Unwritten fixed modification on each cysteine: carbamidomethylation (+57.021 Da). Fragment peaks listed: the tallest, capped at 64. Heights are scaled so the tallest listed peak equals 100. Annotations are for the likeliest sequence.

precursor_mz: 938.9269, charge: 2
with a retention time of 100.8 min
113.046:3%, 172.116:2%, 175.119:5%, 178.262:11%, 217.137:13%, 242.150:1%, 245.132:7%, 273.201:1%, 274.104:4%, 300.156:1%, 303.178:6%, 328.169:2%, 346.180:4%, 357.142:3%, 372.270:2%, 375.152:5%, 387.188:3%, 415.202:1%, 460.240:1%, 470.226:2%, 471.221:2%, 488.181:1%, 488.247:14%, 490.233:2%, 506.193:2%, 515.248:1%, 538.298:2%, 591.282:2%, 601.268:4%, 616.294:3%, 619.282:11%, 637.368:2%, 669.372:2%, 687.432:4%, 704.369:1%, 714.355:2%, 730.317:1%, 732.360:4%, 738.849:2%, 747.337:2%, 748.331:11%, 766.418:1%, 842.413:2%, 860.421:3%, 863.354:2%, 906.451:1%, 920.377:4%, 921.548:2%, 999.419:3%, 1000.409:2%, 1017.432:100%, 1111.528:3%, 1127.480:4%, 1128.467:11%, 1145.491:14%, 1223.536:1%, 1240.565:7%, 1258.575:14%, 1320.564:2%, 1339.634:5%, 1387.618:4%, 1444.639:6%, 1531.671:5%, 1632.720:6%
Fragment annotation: y1 175.119, a2 217.137, internal LQ 242.150, b2 245.132, internal SGE 274.104, internal GEL 300.156, b3-H2O 328.169, b3 346.180, internal TSGE 375.152, internal SGEL 387.188, b4-H2O 415.202, y4-NH3 471.221, y4 488.247, b5 490.233, a6 591.282, b6-H2O 601.268, b6 619.282, a7 704.369, b7-H2O 714.355, y6-H2O 730.317, b7 732.360, y6 748.331, b8-H2O 842.413, b8 860.421, y7 863.354, y8 920.377, y9-H2O 999.419, y9-NH3 1000.409, y9 1017.432, y10-H2O 1127.480, y10-NH3 1128.467, y10 1145.491, b12-H2O 1240.565, b12 1258.575, y12 1387.618, y13 1444.639, y14 1531.671, y15 1632.720
Likeliest peptide: MITSGELQPGDEMPSER [0.99]
Modified residues: none; Chemical formula: C76H125N21O30S2; Theoretical neutral mass: 1875.8343 Da; Precursor mass error: +2.7 ppm; Backbone bonds with an ion: 13 of 16; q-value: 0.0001; Source protein: Probable transcriptional regulator protein, GntR family (RHE_PF00043, Q2JZP9); Neutral mass: 1875.839 Da

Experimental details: The biological source of the sample is Rhizobium etli CFN 42. Proteins were digested with trypsin. Peptides were fragmented with HCD and the spectra were recorded on LTQ.